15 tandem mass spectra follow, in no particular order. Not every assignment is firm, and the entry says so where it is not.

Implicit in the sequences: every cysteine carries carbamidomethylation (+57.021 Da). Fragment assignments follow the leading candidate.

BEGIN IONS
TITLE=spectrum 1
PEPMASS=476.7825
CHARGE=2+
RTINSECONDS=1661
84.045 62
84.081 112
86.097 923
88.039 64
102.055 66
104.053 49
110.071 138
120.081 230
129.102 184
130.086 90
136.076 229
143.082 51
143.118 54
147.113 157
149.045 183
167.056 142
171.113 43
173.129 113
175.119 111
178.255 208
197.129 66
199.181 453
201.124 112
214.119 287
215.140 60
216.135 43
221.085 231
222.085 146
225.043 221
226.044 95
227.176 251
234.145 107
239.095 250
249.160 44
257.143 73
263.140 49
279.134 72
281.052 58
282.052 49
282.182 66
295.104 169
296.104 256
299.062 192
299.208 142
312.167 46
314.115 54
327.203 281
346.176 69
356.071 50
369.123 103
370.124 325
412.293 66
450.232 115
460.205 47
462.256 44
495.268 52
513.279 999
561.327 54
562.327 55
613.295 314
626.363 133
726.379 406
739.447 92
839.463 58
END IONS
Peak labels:
y1	175.12
y5	513.28
y5²⁺	257.14
y6	626.36
y7	739.45
b3	214.12
b4	327.20
y3-NH3	312.17
y5-H2O	495.27
a4	299.21
imm(L/I)	86.10
Proposed sequence: GGVLIPSPGR 0.70

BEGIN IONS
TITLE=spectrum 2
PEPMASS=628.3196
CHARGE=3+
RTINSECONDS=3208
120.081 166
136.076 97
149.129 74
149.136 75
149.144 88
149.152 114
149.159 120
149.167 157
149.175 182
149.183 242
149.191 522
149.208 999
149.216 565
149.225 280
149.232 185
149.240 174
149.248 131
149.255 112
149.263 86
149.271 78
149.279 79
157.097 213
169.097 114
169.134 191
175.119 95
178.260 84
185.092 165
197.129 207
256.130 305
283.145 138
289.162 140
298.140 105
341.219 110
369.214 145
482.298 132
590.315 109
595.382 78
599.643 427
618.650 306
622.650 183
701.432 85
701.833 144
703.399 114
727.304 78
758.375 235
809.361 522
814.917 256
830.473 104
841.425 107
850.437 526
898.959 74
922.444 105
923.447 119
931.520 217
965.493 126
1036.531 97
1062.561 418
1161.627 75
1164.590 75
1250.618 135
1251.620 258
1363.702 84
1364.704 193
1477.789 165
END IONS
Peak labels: no ion series assigned
Proposed sequence: none found

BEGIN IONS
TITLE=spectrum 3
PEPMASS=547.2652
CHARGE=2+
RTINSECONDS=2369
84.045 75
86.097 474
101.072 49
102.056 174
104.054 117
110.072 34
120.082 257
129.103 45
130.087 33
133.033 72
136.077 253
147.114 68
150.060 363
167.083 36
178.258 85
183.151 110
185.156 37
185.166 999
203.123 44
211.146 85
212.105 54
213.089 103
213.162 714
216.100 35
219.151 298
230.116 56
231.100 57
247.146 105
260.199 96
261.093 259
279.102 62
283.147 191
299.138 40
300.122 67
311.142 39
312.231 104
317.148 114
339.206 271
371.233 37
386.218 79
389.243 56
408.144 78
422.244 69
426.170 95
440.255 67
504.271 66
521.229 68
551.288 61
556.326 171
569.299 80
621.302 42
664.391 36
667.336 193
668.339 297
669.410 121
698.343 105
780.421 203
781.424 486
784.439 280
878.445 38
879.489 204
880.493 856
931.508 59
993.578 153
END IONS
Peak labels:
y1	150.06
y2	279.10
y3	408.14
b2	247.15
y2-H2O	261.09
a2	219.15
imm(E-H2O)	84.05
imm(L/I)	86.10
imm(Q)	101.07
imm(E)	102.06
imm(M)	104.05
imm(F)	120.08
Proposed sequence: FVPIQTEEM 0.40

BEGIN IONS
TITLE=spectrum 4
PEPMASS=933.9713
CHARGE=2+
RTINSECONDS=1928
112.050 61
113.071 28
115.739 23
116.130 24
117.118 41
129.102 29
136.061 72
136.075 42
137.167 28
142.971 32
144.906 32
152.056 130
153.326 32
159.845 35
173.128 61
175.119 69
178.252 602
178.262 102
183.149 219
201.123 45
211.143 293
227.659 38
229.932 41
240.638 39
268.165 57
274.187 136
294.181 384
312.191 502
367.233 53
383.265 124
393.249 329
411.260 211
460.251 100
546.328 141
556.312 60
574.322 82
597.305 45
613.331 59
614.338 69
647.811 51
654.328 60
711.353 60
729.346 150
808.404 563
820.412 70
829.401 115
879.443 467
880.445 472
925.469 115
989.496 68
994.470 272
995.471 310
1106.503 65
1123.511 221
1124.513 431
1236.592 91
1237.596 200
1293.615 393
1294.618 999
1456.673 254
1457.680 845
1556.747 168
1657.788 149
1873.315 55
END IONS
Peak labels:
y1	175.12
y2	274.19
y4	460.25
y5	597.31
y6	654.33
y7	711.35
y8	808.40
y9	879.44
y10	994.47
y11	1123.51
y12	1236.59
y13	1293.62
y14	1456.67
b2	211.14
b3	312.19
b4	411.26
b5	574.32
b3-H2O	294.18
b4-H2O	393.25
b5-H2O	556.31
b6-H2O	613.33
a2	183.15
a4	383.27
a5	546.33
int. TV-CO	173.13
int. TV	201.12
imm(Y)	136.08
y9 M+1	880.45
y10 M+1	995.47
Proposed sequence: PLTVYGLEDAPGGHGEVR 0.99
Modified residues: none
Intensity explained: 55%

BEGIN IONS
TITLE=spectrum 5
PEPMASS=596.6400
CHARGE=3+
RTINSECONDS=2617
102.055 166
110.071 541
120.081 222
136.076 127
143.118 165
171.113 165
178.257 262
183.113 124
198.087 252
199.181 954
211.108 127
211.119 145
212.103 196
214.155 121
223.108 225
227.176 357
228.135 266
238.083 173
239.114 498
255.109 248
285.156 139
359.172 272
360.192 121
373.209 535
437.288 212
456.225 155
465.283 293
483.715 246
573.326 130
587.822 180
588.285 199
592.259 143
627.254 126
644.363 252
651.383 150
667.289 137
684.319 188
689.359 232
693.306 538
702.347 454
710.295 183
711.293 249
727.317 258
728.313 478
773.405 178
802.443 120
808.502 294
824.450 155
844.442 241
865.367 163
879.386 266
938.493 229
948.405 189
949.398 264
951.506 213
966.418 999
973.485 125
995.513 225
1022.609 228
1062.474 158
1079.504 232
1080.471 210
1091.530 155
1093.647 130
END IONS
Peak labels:
y3	373.21
y5	573.33
y6	644.36
y7	773.41
y8	844.44
y9	973.49
b3	360.19
b6	702.35
imm(E)	102.06
imm(Y)	136.08
Proposed sequence: PYVLNDLEAEASLPEK 0.90
Modified residues: none
Intensity explained: 15%

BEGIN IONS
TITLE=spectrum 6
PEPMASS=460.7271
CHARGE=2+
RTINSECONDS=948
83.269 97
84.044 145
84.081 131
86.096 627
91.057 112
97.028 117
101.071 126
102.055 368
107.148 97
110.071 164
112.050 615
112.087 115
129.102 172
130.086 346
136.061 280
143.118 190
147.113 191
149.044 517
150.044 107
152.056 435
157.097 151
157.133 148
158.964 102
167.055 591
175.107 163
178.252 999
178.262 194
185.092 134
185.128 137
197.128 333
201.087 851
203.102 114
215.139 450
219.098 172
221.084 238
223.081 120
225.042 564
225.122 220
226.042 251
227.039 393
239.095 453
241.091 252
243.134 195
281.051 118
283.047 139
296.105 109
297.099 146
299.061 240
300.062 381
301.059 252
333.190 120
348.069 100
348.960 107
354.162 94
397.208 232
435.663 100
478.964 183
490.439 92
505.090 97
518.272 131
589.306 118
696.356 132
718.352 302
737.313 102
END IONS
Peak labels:
y1	147.11
y2	333.19
y4	518.27
y5	589.31
y6	718.35
b2	203.10
y1-H2O	129.10
y1-NH3	130.09
b2-H2O	185.09
a2	175.11
imm(E-H2O)	84.04
imm(K-NH3)	84.08
imm(E)	102.06
Proposed sequence: TTEANAWK 0.80

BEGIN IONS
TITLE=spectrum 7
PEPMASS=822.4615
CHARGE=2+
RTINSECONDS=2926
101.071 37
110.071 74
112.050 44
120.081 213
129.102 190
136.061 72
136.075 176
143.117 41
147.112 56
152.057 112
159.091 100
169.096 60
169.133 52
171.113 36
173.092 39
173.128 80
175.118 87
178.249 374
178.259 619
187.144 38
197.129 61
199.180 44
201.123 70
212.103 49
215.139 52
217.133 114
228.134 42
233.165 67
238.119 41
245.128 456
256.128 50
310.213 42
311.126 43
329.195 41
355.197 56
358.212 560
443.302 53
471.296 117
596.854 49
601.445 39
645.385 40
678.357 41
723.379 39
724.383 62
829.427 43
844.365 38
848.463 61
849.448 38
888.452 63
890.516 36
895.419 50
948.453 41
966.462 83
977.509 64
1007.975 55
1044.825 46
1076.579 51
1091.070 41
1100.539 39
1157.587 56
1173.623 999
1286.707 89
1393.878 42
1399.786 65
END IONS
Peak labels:
y1	175.12
y3	329.20
y6	678.36
y8	848.46
y9	977.51
y10	1076.58
y11	1173.62
y12	1286.71
y13	1399.79
b2	245.13
b3	358.21
b4	471.30
a2	217.13
a4	443.30
int. AV-CO	143.12
int. PV-CO	169.13
int. AV	171.11
int. PV	197.13
int. LPV	310.21
imm(F)	120.08
imm(Y)	136.08
Proposed sequence: PFLLPVEAVYSVPGR 0.99
Modified residues: none
Intensity explained: 51%

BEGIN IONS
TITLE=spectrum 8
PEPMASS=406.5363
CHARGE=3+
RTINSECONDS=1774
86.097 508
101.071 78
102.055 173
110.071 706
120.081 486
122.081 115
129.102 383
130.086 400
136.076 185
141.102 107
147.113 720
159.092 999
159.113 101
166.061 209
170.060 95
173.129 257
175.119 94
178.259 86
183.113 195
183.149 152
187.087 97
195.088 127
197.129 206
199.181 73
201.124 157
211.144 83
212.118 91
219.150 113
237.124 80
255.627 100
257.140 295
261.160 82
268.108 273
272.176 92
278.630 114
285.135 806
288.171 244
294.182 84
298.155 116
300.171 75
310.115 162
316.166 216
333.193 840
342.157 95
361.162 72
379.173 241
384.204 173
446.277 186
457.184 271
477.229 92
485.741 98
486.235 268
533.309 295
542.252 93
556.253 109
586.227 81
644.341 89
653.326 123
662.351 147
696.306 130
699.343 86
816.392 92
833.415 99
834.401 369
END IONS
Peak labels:
y1	147.11
y2	333.19
y3	446.28
y4	533.31
y5	662.35
y7	834.40
y8²⁺	486.24
b3	384.20
b5	556.25
b5²⁺	278.63
y1-H2O	129.10
y1-NH3	130.09
y2-NH3	316.17
y5-H2O	644.34
y7-H2O	816.39
y8-H2O²⁺	477.23
a2	219.15
int. SL-CO	173.13
int. SL-H2O	183.11
int. HG	195.09
int. SL	201.12
int. FH-CO	257.14
int. LW-CO	272.18
int. FH	285.14
int. LW	300.17
int. HGN[Deamidated]	310.12
int. FHG	342.16
int. FHGN[Deamidated]	457.18
imm(L/I)	86.10
imm(E)	102.06
imm(H)	110.07
imm(F)	120.08
imm(W)	159.09
Proposed sequence: VFHGN[Deamidated]ESLWK 0.98
Modified residues: deamidation on N5
Intensity explained: 73%

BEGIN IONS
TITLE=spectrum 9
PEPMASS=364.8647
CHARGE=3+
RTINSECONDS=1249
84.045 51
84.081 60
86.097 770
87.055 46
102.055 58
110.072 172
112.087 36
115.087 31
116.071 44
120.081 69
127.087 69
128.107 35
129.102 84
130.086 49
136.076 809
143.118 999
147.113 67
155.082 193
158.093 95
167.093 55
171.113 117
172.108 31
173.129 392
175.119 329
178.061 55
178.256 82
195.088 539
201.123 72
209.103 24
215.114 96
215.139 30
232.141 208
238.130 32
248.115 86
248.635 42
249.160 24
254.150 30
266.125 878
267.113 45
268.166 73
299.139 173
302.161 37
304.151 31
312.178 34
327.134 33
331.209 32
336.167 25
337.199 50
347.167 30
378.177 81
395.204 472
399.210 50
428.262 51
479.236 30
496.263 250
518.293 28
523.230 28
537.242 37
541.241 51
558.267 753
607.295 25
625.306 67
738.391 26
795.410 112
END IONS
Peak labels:
y1	175.12
y2	312.18
y3	399.21
y4	496.26
y4²⁺	248.64
y5	625.31
y6	738.39
y7	795.41
b2	201.12
y1-NH3	158.09
y4-NH3	479.24
y5-H2O	607.30
y5-H2O²⁺	304.15
a2	173.13
int. LPG	268.17
imm(E-H2O)	84.05
imm(L/I)	86.10
imm(E)	102.06
imm(H)	110.07
imm(R-NH3)	112.09
Proposed sequence: SLPGLEPSHR 0.99
Modified residues: none
Intensity explained: 29%

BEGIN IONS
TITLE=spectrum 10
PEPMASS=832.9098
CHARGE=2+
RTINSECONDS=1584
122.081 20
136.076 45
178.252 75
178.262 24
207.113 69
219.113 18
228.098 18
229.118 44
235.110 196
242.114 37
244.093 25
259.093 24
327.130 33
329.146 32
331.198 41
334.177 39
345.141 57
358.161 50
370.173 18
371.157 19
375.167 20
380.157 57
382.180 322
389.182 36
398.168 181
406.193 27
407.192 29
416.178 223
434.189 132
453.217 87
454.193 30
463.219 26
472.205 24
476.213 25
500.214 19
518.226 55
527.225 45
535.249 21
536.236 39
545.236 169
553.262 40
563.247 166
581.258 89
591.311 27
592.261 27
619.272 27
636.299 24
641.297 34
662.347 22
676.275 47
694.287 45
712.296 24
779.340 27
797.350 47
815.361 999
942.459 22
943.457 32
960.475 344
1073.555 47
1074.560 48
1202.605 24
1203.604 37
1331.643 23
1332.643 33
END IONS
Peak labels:
y6	591.31
y7	662.35
y10	960.48
y11	1073.56
y12	1202.61
y13	1331.64
b2	235.11
b3	334.18
b4	463.22
b5	592.26
y10-H2O	942.46
y10-NH3	943.46
a2	207.11
int. VEE	358.16
int. PSNA	370.17
imm(Y)	136.08
y11 M+1	1074.56
y13 M+1	1332.64
Proposed sequence: AYVEELPSNAGNTATK 0.90
Modified residues: none
Intensity explained: 23%

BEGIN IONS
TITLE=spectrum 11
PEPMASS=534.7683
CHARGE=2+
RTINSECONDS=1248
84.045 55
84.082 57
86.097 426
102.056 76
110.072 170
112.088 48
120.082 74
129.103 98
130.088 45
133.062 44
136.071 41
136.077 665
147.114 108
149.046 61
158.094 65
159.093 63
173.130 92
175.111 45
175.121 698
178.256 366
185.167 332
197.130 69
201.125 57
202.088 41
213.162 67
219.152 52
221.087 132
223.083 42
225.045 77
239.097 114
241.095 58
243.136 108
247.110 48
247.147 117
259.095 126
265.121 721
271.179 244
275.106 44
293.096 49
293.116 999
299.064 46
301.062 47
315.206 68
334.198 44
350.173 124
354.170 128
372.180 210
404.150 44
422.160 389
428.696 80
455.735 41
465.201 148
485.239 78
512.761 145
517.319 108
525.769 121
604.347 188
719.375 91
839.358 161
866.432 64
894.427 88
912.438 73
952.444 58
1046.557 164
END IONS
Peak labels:
y1	175.12
y5	604.35
y6	719.38
y7²⁺	428.70
y8²⁺	485.24
b2	213.16
b3	350.17
b4	465.20
b8	894.43
y1-NH3	158.09
y7-NH3	839.36
y8-NH3	952.44
a2	185.17
a8	866.43
parent-H2O²⁺	525.77
imm(L/I)	86.10
imm(R-NH3)	112.09
Proposed sequence: VIDDTNITR with a sodium ion in place of a proton (+21.982 Da) (unlocalised) 0.90

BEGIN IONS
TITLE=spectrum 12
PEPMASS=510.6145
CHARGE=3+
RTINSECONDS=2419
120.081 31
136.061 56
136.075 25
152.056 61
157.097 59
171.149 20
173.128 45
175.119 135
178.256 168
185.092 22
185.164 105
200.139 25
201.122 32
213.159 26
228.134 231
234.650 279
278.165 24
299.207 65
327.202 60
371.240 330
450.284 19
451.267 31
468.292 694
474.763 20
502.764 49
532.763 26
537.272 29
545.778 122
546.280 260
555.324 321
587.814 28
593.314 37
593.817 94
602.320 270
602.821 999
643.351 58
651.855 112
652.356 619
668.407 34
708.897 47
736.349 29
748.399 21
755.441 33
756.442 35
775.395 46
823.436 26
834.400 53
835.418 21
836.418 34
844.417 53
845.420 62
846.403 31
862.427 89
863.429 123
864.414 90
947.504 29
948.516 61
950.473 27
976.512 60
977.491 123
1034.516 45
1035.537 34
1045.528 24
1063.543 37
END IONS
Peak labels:
y1	175.12
y3	371.24
y4	468.29
y4²⁺	234.65
y5	555.32
y5²⁺	278.17
y6	668.41
y7	755.44
y10²⁺	545.78
y11²⁺	602.32
y12²⁺	651.86
b3	228.13
b4	327.20
b8	775.40
b9	862.43
y4-H2O	450.28
y4-NH3	451.27
y11-H2O²⁺	593.31
b9-H2O	844.42
a3	200.14
a4	299.21
int. SP-CO	157.10
int. IS-CO	173.13
int. SP	185.09
int. LV-CO	185.16
int. IS	201.12
int. LV	213.16
Proposed sequence: GGLVISPESLSPPVR with a sodium ion in place of a proton (+21.982 Da); the site is not settled 0.90

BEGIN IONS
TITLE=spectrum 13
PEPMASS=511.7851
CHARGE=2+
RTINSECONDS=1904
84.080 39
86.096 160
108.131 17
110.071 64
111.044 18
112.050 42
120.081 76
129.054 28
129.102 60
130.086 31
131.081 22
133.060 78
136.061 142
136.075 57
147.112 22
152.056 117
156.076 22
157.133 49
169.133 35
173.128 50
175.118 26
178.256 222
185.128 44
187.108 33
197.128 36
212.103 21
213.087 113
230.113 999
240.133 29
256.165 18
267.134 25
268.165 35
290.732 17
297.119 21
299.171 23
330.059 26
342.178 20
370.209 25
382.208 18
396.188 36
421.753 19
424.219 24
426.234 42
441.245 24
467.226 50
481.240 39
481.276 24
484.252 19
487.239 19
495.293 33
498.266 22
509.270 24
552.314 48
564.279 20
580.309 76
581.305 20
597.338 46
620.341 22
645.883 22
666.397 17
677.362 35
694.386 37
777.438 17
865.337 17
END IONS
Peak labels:
y1	133.06
y2	230.11
y4	426.23
b2	185.13
b3	256.17
b4	370.21
b5	441.25
b6	498.27
b7	597.34
b8	694.39
y2-H2O	212.10
y2-NH3	213.09
b5-NH3	424.22
b6-NH3	481.24
b7-NH3	580.31
b8-NH3	677.36
a2	157.13
int. VP-CO	169.13
int. VP	197.13
int. LAN	299.17
int. NAGV	342.18
imm(L/I)	86.10
Proposed sequence: ALANAGVPVPN 0.99
Modified residues: none
Intensity explained: 54%

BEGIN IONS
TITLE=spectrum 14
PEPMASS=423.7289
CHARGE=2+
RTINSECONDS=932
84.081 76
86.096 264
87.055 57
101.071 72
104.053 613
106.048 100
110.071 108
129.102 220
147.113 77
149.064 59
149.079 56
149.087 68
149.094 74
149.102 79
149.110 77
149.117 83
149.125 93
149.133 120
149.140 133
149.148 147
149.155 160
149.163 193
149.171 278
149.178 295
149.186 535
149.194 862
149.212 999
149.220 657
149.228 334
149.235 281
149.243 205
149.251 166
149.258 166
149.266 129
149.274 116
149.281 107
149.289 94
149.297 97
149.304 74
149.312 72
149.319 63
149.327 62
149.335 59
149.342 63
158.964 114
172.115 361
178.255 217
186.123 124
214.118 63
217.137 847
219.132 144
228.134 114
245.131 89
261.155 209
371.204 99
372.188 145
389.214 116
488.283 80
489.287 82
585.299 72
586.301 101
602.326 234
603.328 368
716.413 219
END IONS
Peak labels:
y1	147.11
y2	261.16
y3	389.21
y4	488.28
y5	602.33
b2	245.13
b5	586.30
y1-H2O	129.10
y3-H2O	371.20
y3-NH3	372.19
y5-NH3	585.30
a2	217.14
imm(K-NH3)	84.08
imm(L/I)	86.10
imm(N)	87.06
imm(Q)	101.07
imm(M)	104.05
Proposed sequence: MLNVQNK 0.80

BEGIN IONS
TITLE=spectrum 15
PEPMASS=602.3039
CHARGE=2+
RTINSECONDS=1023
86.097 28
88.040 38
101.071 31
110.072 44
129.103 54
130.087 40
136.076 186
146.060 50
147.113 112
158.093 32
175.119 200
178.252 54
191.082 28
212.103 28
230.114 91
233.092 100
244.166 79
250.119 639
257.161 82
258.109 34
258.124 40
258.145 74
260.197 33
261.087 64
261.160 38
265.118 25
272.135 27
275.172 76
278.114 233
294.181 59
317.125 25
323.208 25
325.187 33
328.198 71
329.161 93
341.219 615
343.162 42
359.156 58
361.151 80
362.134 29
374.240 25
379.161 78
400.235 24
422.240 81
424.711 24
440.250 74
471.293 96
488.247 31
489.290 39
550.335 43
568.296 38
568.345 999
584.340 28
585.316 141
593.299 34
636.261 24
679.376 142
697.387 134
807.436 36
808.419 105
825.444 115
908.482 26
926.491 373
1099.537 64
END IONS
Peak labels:
y1	147.11
y2	275.17
y3	374.24
y4	471.29
y5	568.35
y6	697.39
y7	825.44
y8	926.49
b2	278.11
b3	379.16
b5	636.26
y1-H2O	129.10
y1-NH3	130.09
y2-H2O	257.16
y2-NH3	258.15
y6-H2O	679.38
y7-H2O	807.44
y7-NH3	808.42
y8-H2O	908.48
b2-NH3	261.09
b3-H2O	361.15
b3-NH3	362.13
a2	250.12
parent-H2O²⁺	593.30
int. TQ-H2O	212.10
int. TQ	230.11
int. QE	258.11
int. YT	265.12
int. PPV	294.18
int. PVQ	325.19
int. TQE	359.16
int. PPVQ	422.24
imm(Q)	101.07
imm(Y)	136.08
Proposed sequence: NYTQEPPVQK 0.99
Modified residues: none
Intensity explained: 66%

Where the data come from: Organism: Homo sapiens. HA/SBP-tagged ACAD10 affinity-purified from HepG2 lysate with anti-HA or streptavidin beads; S-Trap digestion with trypsin/LysC; nano-LC reversed-phase C18 gradient; Orbitrap Fusion Lumos DDA with HCD, Orbitrap MS1/MS2; Proteome Discoverer Sequest search. Sample details: material: cell lysate affinity pull-down; extract: anti-HA pull-down. Proteins were proteolysed with trypsin. Setup: Orbitrap Fusion Lumos, HCD.